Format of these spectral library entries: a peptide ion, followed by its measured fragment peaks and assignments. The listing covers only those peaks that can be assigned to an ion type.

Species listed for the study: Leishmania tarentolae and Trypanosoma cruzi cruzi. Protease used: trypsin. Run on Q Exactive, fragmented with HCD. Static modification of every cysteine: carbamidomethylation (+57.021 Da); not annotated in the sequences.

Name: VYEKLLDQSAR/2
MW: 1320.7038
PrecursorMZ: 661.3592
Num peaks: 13
136.076 78 Imm-Y
175.119 34 y1
235.144 100 a2
263.139 52 b2
461.247 55 y4
465.773 15 y8++
576.274 46 y5
611.821 20 y10++
633.362 19 b5
689.357 88 y6
802.443 100 y7
930.536 38 y8
1059.580 47 y9
Conf.: confident, 99%

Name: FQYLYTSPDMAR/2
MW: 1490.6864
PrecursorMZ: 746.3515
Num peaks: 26
120.081 100 Imm-F
136.076 17 Imm-Y
175.119 8 y1
246.155 2 y2
248.138 4 a2
249.160 9 internal YL-CO
259.107 19 b2-NH3
264.134 1 internal QY-CO
276.134 92 b2
277.156 4 internal YL
292.129 3 internal QY
377.196 15 y3
405.213 3 internal QYL
411.204 1 a3
422.170 2 b3-NH3
439.198 30 b3
524.283 2 a4
552.280 3 b4
572.249 3 y5-NH3
589.276 12 y5
676.308 15 y6
777.356 33 y7
940.420 51 y8
1053.504 24 y9
1216.568 40 y10
1327.591 2 y11-NH3
Conf.: confident, 99%

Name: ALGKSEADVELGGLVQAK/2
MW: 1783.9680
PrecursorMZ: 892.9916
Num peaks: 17
129.102 100 y1-H2O
157.134 23 a2
185.128 17 b2
218.151 35 y2
328.196 12 y3-H2O
329.182 26 y3-NH3
346.207 25 y3
370.245 17 b4
445.278 14 y4
457.279 13 b5
672.405 28 y7
785.478 22 y8
914.534 20 y9
1013.600 23 y10
1128.618 24 y11
1199.659 21 y12
1415.742 47 y14
Conf.: confident, 99%

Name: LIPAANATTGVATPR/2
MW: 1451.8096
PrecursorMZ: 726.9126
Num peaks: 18
141.102 66 internal PA-CO
169.097 100 internal PA
175.119 14 y1
199.180 72 a2
227.175 17 b2
240.134 59 internal PAA
272.171 30 y2
354.177 31 internal PAAN
373.220 20 y3
444.255 18 y4
526.262 10 internal PAANAT
600.349 31 y6
701.393 38 y7
802.441 79 y8
873.482 44 y9
987.523 44 y10
1058.554 60 y11
1226.647 54 y13
Conf.: confident, 99%

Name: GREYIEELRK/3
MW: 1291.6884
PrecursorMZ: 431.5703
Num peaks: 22
102.055 49 Imm-E
129.102 9 y1-H2O
130.086 4 y1-NH3
136.076 36 Imm-Y
147.113 9 y1
197.104 5 b2-NH3
214.129 8 b2
286.187 4 y2-NH3
303.213 8 y2
315.177 6 a3
328.689 5 y5-H2O++
343.172 32 b3
416.298 30 y3
478.241 28 a4
506.236 100 b4
527.332 7 y4-H2O
545.341 41 y4
591.326 16 a5
619.320 32 b5
656.374 22 y5-H2O
674.383 59 y5
748.360 11 b6
Conf.: confident, 99%